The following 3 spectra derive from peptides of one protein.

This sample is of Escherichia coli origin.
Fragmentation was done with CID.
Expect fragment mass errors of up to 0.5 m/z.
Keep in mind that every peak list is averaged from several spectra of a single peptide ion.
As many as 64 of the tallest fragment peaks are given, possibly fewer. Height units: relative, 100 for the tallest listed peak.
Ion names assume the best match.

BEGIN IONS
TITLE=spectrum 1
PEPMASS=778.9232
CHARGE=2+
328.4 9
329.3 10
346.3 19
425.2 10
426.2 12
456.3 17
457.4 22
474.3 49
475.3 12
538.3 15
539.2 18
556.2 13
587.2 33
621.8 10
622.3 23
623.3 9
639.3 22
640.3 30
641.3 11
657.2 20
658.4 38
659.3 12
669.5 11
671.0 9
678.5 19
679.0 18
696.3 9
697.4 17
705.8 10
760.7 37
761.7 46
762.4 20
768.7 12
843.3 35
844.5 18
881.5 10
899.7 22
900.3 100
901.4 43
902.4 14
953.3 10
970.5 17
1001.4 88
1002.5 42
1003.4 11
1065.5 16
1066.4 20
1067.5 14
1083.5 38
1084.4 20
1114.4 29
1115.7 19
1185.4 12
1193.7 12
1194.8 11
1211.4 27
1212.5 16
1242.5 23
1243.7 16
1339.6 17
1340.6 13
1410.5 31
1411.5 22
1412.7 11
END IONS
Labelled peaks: 346.3 [y3+ +QAK], 474.3 [y4+ +Q], 587.2 [y5+ +L], 658.4 [y6+ +A], 843.3 [y8+ +GQ], 900.3 [y9+ +G], 1001.4 [y10+ +T], 1114.4 [y11+ +L], 1185.4 [y12+ +A], 1242.5 [y13+ +G], 621.8 [y13++], 678.5 [y14++ +L], 556.2 [b6+], 657.2 [b7+ +T], 970.5 [b11+], 1083.5 [b12+ +L], 1211.4 [b13+ +Q], 1339.6 [b14+ +Q], 1410.5 [b15+ +A], 425.2 [b5-H2O+], 426.2 [b5-NH3+], 538.3 [b6-H2O+], 539.2 [b6-NH3+], 639.3 [b7-H2O+], 696.3 [b8-H2O+], 953.3 [b11-NH3+], 1065.5 [b12-H2O+], 1066.4 [b12-NH3+], 640.3 [y6-H2O+ or b7-NH3+], 475.3 [y4+ isotope], 659.3 [y6+ isotope], 901.4 [y9+ isotope], 1002.5 [y10+ isotope], 1067.5 [b12-NH3+ isotope], 1084.4 [b12+ isotope], 1212.5 [b13+ isotope], 1243.7 [y13+ isotope], 1340.6 [b14+ isotope], 1411.5 [b15+ isotope]
First choice: NSLGALTGGQALQQAK
Confidence: 99%

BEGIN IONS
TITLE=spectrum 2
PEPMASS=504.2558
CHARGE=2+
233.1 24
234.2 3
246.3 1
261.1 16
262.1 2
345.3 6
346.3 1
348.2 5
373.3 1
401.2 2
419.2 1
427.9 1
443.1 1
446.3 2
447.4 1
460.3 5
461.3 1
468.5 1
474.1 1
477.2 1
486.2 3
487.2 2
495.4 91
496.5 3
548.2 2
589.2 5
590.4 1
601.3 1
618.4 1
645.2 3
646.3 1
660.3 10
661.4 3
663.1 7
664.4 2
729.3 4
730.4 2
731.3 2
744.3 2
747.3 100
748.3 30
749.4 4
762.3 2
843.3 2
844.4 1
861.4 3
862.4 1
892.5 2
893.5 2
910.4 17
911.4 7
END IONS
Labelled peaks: 345.3 [y3+ +VVK], 460.3 [y4+ +D], 589.2 [y5+ +E], 660.3 [y6+ +A], 747.3 [y7+ +S], 910.4 [y8+ +Y], 261.1 [b2+ +PY], 348.2 [b3+ +S], 663.1 [b6+ +AED], 762.3 [b7+ +V], 861.4 [b8+ +V], 729.3 [y7-H2O+], 892.5 [y8-H2O+], 645.2 [b6-H2O+], 233.1 [a2+], 495.4 [precursor-H2O++], 461.3 [y4+ isotope], 646.3 [b6-H2O+ isotope], 661.4 [y6+ isotope], 748.3 [y7+ isotope], 862.4 [b8+ isotope], 893.5 [y8-H2O+ isotope], 911.4 [y8+ isotope]
First choice: PYSAEDVVK
Confidence: 99%

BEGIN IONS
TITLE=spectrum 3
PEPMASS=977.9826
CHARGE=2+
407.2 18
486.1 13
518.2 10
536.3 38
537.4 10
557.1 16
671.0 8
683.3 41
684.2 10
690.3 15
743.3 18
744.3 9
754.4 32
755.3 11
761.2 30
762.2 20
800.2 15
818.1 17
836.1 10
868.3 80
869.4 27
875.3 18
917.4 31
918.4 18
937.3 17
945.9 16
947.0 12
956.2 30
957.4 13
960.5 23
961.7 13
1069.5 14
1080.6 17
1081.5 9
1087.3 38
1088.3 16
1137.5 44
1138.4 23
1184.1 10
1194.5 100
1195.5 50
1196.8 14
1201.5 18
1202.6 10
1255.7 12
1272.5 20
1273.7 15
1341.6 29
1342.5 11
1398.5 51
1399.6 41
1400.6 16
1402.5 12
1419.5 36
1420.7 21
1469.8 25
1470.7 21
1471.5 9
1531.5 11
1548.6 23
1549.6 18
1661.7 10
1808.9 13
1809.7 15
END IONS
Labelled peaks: 407.2 [y3+ +LM[Oxidation]K], 536.3 [y4+ +E], 683.3 [y5+ +F], 754.4 [y6+ +A], 868.3 [y7+ +N], 1080.6 [y9+ +VL], 1137.5 [y10+ +G], 1194.5 [y11+ +G], 1341.6 [y12+ +F], 1398.5 [y13+ +G], 486.1 [b5+], 557.1 [b6+ +A], 761.2 [b8+ +GF], 875.3 [b10+ +GG], 1087.3 [b12+ +VL], 1201.5 [b13+ +N], 1272.5 [b14+ +A], 1419.5 [b15+ +F], 1548.6 [b16+ +E], 1661.7 [b17+ +L], 518.2 [y4-H2O+], 743.3 [b8-H2O+], 800.2 [b9-H2O+], 1069.5 [b12-H2O+], 1402.5 [b15-NH3+], 1531.5 [b16-NH3+], 537.4 [y4+ isotope], 684.2 [y5+ isotope], 744.3 [b8-H2O+ isotope], 755.3 [y6+ isotope], 869.4 [y7+ isotope], 1081.5 [y9+ isotope], 1088.3 [b12+ isotope], 1138.4 [y10+ isotope], 1195.5 [y11+ isotope], 1202.6 [b13+ isotope], 1273.7 [b14+ isotope], 1342.5 [y12+ isotope], 1399.6 [y13+ isotope], 1420.7 [b15+ isotope], 1549.6 [b16+ isotope]
First choice: VADAEAGFGGVLNAFELM[Oxidation]K
Confidence: 99%

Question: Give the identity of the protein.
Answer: Isocitrate lyase (aceA, P0A9G6).

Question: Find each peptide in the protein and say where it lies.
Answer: PYSAEDVVK (26-34), NSLGALTGGQALQQAK (67-82), VADAEAGFGGVLNAFELMK (155-173).

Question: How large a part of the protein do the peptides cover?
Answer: Covered: 44 of 434 residues = 10%.